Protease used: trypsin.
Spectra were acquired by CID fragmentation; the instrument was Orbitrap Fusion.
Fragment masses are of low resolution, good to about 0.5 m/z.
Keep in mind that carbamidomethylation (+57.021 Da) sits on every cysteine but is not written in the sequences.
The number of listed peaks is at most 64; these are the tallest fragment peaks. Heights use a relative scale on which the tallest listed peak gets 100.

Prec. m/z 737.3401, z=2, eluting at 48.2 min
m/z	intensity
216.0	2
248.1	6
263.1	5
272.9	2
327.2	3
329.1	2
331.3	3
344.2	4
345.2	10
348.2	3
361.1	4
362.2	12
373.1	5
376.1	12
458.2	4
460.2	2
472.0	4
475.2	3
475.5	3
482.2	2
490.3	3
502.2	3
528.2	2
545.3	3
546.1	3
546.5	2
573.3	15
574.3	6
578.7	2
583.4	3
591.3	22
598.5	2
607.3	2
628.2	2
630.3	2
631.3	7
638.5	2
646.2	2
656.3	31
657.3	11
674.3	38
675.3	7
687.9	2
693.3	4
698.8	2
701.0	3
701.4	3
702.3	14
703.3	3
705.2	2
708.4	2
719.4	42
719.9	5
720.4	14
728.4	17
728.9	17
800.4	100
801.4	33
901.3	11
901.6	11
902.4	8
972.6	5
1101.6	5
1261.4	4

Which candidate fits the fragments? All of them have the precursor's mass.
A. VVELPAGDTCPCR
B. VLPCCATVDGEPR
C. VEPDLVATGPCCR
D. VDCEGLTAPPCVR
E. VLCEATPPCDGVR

Option: E; peptide: VLCEATPPCDGVR.

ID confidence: secure
Fragment matches: {"331.3": "y3", "345.2": "a3", "373.1": "b3", "502.2": "b4", "545.3": "a5", "573.3": "b5", "574.3": "b5 13C", "631.3": "y11++", "656.3": "b6-H2O", "657.3": "b6-H2O 13C", "674.3": "b6", "675.3": "b6 13C", "728.4": "p-H2O++", "800.4": "y7", "801.4": "y7 13C", "901.6": "y8", "972.6": "y9", "1101.6": "y10"}